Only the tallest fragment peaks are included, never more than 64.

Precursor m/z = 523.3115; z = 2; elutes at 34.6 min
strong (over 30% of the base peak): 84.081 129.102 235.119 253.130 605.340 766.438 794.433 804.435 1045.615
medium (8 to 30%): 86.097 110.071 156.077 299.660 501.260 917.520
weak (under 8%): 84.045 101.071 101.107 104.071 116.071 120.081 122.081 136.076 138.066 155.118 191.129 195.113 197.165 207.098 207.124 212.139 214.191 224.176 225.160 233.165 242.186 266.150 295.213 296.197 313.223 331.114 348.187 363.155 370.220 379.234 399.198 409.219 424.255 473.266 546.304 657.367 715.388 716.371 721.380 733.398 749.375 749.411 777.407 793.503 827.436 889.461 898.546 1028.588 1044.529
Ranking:
  KIAQPVRSF 0.99
PTMs: none
Calculated monoisotopic mass: 1044.6080 Da
Precursor mass error: +0.4 ppm
Intensity explained: 32%
Bond coverage: 6 of 8
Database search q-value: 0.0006
Source protein: SLAIN motif-containing protein 1 (SLAIN1, Q8ND83)
Position in protein: 537-545
Protein's organism: Homo sapiens
Assignments: precursor (1045.615) | immonium K-17 (84.081) | y7 (804.435) | y5 (605.340) | y8 (917.520) | immonium L/I (86.097) | y6 (733.398) | immonium F (120.081) | a1 (101.107) | b2 (242.186) | b4-17 (424.255) | immonium Q-17 (84.045) | b2-18 (224.176) | b2-17 (225.160) | b7 (793.503) | b3 (313.223) | b4-18^2 (212.139) | y6-17 (716.371) | y6-18 (715.388) | immonium Q (101.071) | a2 (214.191) | b3-17 (296.197) | b3-18 (295.213) | y3 (409.219)

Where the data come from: Species listed for the study: Homo sapiens and Human immunodeficiency virus 1. Sample details: strain: CD4.221-C*12:02; material: B lymphoblastoid cells; treatment: HIV-1 NL4-3 PolV472A infection; genotype: virus Pol V472A mutant; time: 3 days post infection; extract: HLA class I peptides (W6/32 immunoprecipitation); fraction: odd fraction pool. Prep note: protease digestion skipped. Measurements were performed with Q Exactive HF as the instrument.